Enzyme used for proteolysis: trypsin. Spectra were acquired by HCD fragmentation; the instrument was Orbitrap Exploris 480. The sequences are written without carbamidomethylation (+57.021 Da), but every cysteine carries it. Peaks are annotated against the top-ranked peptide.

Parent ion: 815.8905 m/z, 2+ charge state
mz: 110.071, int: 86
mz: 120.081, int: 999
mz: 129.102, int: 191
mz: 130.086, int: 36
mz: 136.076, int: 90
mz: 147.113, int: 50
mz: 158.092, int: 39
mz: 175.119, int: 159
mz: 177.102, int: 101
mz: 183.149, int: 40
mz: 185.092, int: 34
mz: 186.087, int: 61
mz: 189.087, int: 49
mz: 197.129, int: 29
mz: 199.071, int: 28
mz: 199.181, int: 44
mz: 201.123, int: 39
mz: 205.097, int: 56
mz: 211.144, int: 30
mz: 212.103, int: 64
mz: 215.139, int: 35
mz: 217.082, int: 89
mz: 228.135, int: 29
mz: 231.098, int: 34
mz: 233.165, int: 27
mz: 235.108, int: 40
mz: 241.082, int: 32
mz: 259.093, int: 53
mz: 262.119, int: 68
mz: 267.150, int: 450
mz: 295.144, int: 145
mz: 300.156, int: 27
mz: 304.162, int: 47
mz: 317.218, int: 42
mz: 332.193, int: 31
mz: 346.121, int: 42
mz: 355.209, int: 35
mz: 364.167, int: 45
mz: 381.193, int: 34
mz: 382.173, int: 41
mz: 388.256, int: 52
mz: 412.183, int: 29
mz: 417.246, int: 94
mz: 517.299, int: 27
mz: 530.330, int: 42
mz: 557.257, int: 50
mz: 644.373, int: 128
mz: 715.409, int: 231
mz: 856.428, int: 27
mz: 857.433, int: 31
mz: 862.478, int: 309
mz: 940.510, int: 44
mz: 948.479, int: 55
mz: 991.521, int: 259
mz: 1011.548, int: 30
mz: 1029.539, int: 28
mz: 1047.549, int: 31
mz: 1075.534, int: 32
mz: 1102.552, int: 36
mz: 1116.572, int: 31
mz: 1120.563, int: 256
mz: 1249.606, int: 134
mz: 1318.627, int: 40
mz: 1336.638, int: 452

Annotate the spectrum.
175.119 → y1
304.162 → y2
417.246 → y3
530.330 → y4
644.373 → y5
715.409 → y6
862.478 → y7
991.521 → y8
1120.563 → y9
1249.606 → y10
1336.638 → y11
295.144 → b2
382.173 → b3
158.092 → y1-NH3
1102.552 → y9-H2O
1318.627 → y11-H2O
364.167 → b3-H2O
267.150 → a2
186.087 → internal AN
189.087 → internal SE-CO
199.071 → internal SE-H2O
217.082 → internal SE
228.135 → internal NI
231.098 → internal EE-CO
235.108 → internal FS
241.082 → internal EE-H2O
259.093 → internal EE
120.081 → immonium F

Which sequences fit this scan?
  FFSEEEFANILER	99%

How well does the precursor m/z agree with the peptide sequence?
-0.6 ppm, based on a calculated m/z of 815.8910.